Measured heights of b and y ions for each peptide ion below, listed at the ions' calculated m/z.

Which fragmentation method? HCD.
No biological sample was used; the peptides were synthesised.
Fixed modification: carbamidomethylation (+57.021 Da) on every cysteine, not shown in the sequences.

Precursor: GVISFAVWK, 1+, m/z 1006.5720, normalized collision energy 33
147.113	17	y(1)
157.097	8	b(2)
270.181	20	b(3)
333.192	100	y(2)
357.213	23	b(4)
432.261	47	y(3)
503.298	38	y(4)
504.282	12	b(5)
575.319	61	b(6)
650.366	20	y(5)
674.387	17	b(7)
737.398	24	y(6)
850.482	8	y(7)
860.466	9	b(8)

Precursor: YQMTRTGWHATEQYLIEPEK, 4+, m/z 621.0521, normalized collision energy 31
147.113	16	y(1)
187.108	1	y(3)++
276.155	6	y(2)
292.129	15	b(2)
308.171	1	y(5)++
373.208	96	y(3)
488.223	2	b(12)+++
502.251	21	y(4)
512.737	3	b(8)++
530.909	6	b(13)+++
581.267	11	b(9)++
615.335	69	y(5)
616.785	13	b(10)++
653.330	1	y(16)+++
667.309	14	b(11)++
680.318	2	b(5)
728.419	32	y(6)
730.693	6	y(18)+++
731.830	36	b(12)++
795.860	100	b(13)++
877.391	37	b(14)++
891.482	13	y(7)
933.933	8	b(15)++
1019.541	2	y(8)
1024.467	7	b(8)
1161.526	4	b(9)
1232.563	2	b(10)

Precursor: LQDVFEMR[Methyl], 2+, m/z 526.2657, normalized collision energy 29
189.135	5	y(1)
242.150	21	b(2)
320.175	8	y(2)
357.177	15	b(3)
449.218	7	y(3)
469.724	2	y(7)++
596.286	30	y(4)
695.354	16	y(5)
810.381	100	y(6)
938.440	7	y(7)

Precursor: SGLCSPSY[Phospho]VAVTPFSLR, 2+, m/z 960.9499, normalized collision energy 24
175.119	3	y(1)
258.145	6	b(3)
288.203	2	y(2)
375.235	5	y(3)
418.175	16	b(4)
505.208	17	b(5)
522.303	1	y(4)
602.260	1	b(6)
619.356	74	y(5)
689.292	2	b(7)
708.850	38	y(12)++
720.404	100	y(6)
752.366	17	y(13)++
819.472	16	y(7)
832.381	18	y(14)++
888.923	4	y(15)++
890.509	31	y(8)
932.322	8	b(8)
989.578	18	y(9)
1031.390	17	b(9)
1102.427	14	b(10)
1201.496	36	b(11)
1232.608	4	y(10)
1302.544	15	b(12)
1319.640	4	y(11)
1416.692	46	y(12)
1503.724	20	y(13)

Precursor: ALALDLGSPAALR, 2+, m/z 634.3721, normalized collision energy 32
175.119	10	y(1)
185.128	96	b(2)
256.166	89	b(3)
288.203	3	y(2)
359.240	3	y(3)
369.250	6	b(4)
430.277	1	y(4)
484.277	18	b(5)
527.330	35	y(5)
597.361	2	b(6)
614.362	21	y(6)
671.383	100	y(7)
784.468	46	y(8)
899.495	67	y(9)
1012.579	21	y(10)
1083.616	17	y(11)